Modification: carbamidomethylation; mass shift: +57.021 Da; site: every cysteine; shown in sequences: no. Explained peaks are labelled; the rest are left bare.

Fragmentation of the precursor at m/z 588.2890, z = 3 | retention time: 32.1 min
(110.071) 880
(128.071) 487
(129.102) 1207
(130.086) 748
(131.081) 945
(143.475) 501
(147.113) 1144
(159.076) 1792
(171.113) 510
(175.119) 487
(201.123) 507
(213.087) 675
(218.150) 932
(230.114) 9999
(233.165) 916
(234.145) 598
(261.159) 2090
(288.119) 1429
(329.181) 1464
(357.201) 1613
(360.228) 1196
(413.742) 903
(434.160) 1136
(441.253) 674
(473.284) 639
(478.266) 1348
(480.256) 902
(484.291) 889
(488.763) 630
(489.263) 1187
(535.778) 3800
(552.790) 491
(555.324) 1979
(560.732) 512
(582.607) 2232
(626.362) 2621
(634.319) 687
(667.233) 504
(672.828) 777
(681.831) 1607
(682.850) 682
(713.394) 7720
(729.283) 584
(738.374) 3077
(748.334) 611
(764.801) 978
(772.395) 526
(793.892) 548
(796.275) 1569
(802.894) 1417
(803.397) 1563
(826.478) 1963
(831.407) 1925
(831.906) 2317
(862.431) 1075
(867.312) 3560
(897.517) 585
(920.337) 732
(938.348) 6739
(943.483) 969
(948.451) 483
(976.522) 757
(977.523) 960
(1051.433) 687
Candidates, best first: not identified

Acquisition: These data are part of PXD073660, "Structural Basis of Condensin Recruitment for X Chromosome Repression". The biological source of the sample is Caenorhabditis elegans. Sample details: treatment: BS3 cross-linking; dose: 0.5 mM BS3; extract: in-gel trypsin digest of cross-linked bands. The enzyme used for digestion was trypsin. The mass spectrometer was Orbitrap Ascend.